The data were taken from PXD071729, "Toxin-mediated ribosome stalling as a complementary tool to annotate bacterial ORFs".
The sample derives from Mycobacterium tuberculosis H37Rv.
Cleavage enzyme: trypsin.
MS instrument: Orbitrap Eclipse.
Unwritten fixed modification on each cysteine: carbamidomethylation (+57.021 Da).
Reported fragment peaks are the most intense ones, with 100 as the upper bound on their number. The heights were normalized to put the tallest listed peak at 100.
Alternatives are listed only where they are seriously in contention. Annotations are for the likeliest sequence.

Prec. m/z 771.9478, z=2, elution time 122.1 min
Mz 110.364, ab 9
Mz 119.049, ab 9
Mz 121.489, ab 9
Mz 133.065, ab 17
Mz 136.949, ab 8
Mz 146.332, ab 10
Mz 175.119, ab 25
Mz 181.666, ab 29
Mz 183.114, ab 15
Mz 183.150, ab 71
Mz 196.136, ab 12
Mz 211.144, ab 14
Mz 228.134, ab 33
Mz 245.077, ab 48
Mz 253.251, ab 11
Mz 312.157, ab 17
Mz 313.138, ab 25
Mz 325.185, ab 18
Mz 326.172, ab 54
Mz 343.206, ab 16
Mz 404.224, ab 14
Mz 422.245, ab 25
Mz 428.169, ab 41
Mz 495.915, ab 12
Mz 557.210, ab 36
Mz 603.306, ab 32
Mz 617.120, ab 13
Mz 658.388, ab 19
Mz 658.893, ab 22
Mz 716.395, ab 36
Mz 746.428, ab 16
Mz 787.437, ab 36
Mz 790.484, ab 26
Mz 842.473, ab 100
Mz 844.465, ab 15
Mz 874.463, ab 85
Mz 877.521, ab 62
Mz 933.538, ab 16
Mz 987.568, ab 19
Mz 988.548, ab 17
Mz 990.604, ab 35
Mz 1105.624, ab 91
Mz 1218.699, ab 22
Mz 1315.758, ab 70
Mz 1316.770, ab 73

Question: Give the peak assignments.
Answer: y1 +R = 175.119, y6 = 790.484, y7 +S = 877.521, y8 +L = 990.604, y9 +D = 1105.624, y10 +I = 1218.699, y11 +P = 1315.758, y11++ = 658.388, b2 +IN = 228.134, b3 +P = 325.185, internal PID = 326.172, y11++ M+1 = 658.893, y11 M+1 = 1316.770

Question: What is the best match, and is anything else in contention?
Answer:
1. INPIDLSFLLLER - 99%

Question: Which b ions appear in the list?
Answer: b2 and b3.

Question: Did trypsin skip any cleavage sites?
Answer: No, none.

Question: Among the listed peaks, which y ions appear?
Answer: y1, y6, y7, y8, y9, y10 and y11.